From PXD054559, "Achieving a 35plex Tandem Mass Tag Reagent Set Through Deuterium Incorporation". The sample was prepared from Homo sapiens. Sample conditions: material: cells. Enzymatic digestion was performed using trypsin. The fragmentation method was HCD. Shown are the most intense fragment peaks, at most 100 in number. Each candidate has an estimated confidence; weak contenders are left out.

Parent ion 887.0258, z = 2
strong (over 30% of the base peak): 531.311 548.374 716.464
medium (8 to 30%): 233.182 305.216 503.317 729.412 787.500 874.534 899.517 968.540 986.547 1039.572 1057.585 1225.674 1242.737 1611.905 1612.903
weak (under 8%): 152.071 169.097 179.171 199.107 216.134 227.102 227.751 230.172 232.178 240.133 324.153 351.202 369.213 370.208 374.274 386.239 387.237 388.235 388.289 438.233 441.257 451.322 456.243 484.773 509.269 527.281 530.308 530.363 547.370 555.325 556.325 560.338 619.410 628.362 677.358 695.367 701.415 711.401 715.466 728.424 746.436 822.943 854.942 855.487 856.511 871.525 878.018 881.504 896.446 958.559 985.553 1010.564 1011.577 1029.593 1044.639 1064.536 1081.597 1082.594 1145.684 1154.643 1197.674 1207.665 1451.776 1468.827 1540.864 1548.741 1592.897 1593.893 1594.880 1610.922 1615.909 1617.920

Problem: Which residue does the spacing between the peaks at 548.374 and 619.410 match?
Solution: Here the gap is 71.036, a match for alanine (A) with its residue mass of 71.037.

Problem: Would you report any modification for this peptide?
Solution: Yes, report acetylation on the N-terminus, a TMTpro tag on K5 and a TMTpro tag on K11.

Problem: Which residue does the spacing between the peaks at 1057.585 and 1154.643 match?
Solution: The peaks are 97.058 apart, matching proline (P) with residue mass 97.053.

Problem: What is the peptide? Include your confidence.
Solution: [Acetyl]-PEPTK[TMTpro]SAPAPK[TMTpro] (0.99)

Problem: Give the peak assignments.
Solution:
* 451.32 = y1 +K[TMTpro]
* 548.37 = y2 +P
* 619.41 = y3 +A
* 716.46 = y4 +P
* 787.50 = y5 +A
* 874.53 = y6 +S
* 899.52 = b5
* 986.55 = b6 +S
* 1057.59 = b7 +A
* 1154.64 = b8 +P
* 1225.67 = b9 +A
* 530.36 = y2-H2O
* 881.50 = b5-H2O
* 441.26 = b5-H2O++
* 968.54 = b6-H2O
* 484.77 = b6-H2O++
* 1039.57 = b7-H2O
* 1207.67 = b9-H2O
* 871.53 = a5
* 958.56 = a6
* 1029.59 = a7
* 1197.67 = a9
* 878.02 = prec-H2O++
* 169.10 = internal AP
* 199.11 = internal PT
* 227.10 = internal EP
* 240.13 = internal APA
* 305.22 = whole tag

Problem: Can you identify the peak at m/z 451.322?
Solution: m/z 451.322 is due to y1, that is, the last residue (K), charge 1+.

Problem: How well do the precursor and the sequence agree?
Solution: Calculation gives m/z 887.0237, hence an error of +2.3 ppm.